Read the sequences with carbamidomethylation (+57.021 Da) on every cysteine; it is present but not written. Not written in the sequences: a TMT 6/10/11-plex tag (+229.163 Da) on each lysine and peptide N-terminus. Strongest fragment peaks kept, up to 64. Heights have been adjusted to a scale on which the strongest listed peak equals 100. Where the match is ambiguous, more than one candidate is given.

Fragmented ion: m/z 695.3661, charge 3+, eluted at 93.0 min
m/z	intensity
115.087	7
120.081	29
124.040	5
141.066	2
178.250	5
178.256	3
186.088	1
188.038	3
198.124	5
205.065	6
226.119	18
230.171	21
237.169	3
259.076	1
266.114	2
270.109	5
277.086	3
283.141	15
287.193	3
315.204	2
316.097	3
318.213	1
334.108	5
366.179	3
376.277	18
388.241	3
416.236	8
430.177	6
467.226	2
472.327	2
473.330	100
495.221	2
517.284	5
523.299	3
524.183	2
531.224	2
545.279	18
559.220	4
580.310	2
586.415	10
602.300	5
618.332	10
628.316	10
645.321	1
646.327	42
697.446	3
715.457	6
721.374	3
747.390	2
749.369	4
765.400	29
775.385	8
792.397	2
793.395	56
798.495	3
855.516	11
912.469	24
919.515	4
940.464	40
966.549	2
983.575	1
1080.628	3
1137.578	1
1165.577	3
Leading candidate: GEETFFPQGM[Oxidation]ELPK - 99%
Mods: oxidation on M10 | Formula: C89[13C]8H148N18[15N]2O28S | Error: +3.0 ppm | Intensity explained: 88% | Bonds covered: 11 of 13 | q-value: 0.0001 | Protein's organism: Desulfitobacterium hafniense | Residues the ladder does not order: P7-Q8, G9-M10
Peak assignments: 376.277 y1+, 473.330 y2+, 237.169 y2++, 586.415 y3+, 715.457 y4+, 919.515 y6+, 287.193 b1+, 416.236 b2+, 545.279 b3+, 646.327 b4+, 793.395 b5+, 940.464 b6+, 1165.577 b8+, 697.446 y4-H2O+, 798.495 y5-CH4SO+, 855.516 y6-CH4SO+, 983.575 y7-CH4SO+, 1080.628 y8-CH4SO+, 628.316 b4-H2O+, 775.385 b5-H2O+, 388.241 a2+, 517.284 a3+, 618.332 a4+, 765.400 a5+, 912.469 a6+, 1137.578 a8+, 186.088 int. QG, 198.124 int. PQ-CO, 205.065 int. GM[Oxidation], 226.119 int. PQ, 259.076 int. M[Oxidation]E-H2O, 277.086 int. M[Oxidation]E, 283.141 int. PQG, 316.097 int. GM[Oxidation]E-H2O, 334.108 int. GM[Oxidation]E, 430.177 int. PQGM[Oxidation], 559.220 int. PQGM[Oxidation]E, 120.081 immonium F, 230.171 whole tag

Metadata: Organism: Desulfitobacterium hafniense DCB-2. Sample conditions: strain: DCB-2; material: cells; extract: OFF-Gel peptide fraction; fraction: 01. The sample was digested using trypsin. The fragmentation method was HCD, and the measurements were made on Orbitrap Fusion Lumos.